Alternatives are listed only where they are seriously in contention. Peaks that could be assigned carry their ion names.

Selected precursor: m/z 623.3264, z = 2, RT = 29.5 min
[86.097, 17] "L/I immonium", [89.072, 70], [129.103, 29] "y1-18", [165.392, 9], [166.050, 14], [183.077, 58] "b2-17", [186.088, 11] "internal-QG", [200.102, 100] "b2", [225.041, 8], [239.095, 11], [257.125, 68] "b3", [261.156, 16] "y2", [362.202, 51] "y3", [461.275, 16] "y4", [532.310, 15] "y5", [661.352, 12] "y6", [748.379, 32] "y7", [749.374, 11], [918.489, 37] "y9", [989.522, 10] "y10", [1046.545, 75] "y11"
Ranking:
1) AQGAGLSEAVTNK (99%)
Mods: none
Monoisotopic mass: 1244.6361 Da
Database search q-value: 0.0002
Neutral mass: 1244.638 Da

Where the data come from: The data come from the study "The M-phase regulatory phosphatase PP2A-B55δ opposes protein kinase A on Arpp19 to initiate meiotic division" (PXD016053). Taxon: Xenopus laevis. Protease for the digest: trypsin. Spectra from Q Exactive Plus.